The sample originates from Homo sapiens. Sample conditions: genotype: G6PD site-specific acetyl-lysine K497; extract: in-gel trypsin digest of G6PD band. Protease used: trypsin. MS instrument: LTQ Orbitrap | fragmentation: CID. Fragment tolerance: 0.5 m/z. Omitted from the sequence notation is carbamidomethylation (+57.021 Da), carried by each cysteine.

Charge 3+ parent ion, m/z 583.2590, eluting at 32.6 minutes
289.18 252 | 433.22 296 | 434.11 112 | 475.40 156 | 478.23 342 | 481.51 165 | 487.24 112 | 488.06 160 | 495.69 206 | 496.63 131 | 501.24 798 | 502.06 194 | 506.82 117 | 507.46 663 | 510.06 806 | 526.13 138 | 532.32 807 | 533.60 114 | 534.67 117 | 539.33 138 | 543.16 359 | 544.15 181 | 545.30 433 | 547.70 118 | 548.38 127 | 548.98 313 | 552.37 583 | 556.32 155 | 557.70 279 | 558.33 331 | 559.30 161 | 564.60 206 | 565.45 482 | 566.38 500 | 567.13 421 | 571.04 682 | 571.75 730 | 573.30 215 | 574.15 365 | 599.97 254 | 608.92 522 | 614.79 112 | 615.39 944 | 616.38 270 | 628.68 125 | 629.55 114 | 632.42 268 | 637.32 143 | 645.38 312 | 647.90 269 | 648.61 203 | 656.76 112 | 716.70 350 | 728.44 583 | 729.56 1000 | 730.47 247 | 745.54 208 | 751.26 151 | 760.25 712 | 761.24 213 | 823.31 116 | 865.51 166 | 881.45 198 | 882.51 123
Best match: NIHESCM(ox)SQIGWNR
Estimated probability: 0.60
Could also be: NIH(ox)ESCMSQIGWNR, probability 0.10
Fragment assignments (top candidate): 289.18 is y2 | 475.40 is y3 | 532.32 is y4 | 545.30 is y13^3+ | 552.37 is b9^2+ | 608.92 is b10^2+ | 637.32 is b11^2+ | 645.38 is y5